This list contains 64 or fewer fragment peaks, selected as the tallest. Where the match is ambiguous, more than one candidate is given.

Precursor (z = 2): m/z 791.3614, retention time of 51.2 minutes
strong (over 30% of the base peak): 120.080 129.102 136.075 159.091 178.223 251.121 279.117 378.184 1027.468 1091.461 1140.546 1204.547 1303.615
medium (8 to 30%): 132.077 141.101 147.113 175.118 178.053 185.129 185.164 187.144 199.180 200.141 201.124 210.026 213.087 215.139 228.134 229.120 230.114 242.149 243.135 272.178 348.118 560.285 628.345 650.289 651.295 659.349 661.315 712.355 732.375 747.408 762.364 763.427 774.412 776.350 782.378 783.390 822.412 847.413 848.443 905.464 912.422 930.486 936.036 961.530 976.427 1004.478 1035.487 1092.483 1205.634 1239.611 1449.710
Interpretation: MFVLDEADEM(+15.99)LSR(+10.01) (0.99)
Mods: oxidation on M10 and a heavy SILAC label on R13
Elemental formula: C60[13C]6H106N12[15N]4O24S2
Monoisotopic mass: 1580.7090 Da
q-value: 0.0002
Observed mass: 1580.708 Da
Order taken from the database: M1-F2, E6-A7, E9-S12
Fragment matches:
  185.129 y1+
  661.315 y5+
  776.350 y6+
  976.427 y8+
  1091.461 y9+
  1204.547 y10+
  1303.615 y11+
  279.117 b2+
  378.184 b3+
  712.355 y6-CH4SO+
  783.390 y7-CH4SO+
  1140.546 y10-CH4SO+
  1239.611 y11-CH4SO+
  251.121 a2+
  120.080 immonium F

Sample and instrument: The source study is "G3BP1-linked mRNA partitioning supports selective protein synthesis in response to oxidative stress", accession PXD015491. Derived from Homo sapiens. Enzymatic digestion was performed using trypsin. Spectra from Orbitrap Fusion Lumos, fragmentation method HCD.